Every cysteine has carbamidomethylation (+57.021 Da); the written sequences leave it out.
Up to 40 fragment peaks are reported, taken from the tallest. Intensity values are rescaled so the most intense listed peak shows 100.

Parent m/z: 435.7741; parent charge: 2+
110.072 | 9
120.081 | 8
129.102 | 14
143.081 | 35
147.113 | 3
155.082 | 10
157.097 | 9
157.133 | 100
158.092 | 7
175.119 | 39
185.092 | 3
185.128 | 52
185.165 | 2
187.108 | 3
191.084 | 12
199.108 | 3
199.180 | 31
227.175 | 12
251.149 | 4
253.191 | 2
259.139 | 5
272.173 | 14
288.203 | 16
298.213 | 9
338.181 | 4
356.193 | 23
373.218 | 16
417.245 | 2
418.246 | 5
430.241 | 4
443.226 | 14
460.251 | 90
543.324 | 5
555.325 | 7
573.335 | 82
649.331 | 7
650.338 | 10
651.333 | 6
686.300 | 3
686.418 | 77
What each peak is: y1 (175.119), y3 (373.218), y4 (460.251), y5 (573.335), y6 (686.418), b2 (185.128), b3 (298.213), y1-NH3 (158.092), y2-NH3 (259.139), y3-NH3 (356.193), y4-NH3 (443.226), y5-H2O (555.325), a2 (157.133), int(SP-CO) (157.097), int(SP) (185.092), int(PT) (199.108), int(II-CO) (199.180), int(II) (227.175)
ID: AIIISPTR
Assignment confidence: leaning, 65%
Also possible: ALIISPTR - doubtful, 25%; ALILSPTR - doubtful, 5%
Mass alone cannot separate the I and L versions.

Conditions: The biological material was derived from Neurospora crassa. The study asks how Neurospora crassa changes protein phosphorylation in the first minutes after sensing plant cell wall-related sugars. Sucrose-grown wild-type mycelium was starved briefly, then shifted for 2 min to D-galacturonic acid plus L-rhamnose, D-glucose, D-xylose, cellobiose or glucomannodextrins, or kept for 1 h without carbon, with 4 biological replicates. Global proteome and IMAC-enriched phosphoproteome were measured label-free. Sample conditions: strain: FGSC 2489; genotype: wild type; medium: Vogel's salts, pre-grown on 2% sucrose; treatment: glucomannodextrins; dose: 2 mM; time: 2 minute. Cleavage enzyme: trypsin. Instrument for these spectra: Q Exactive.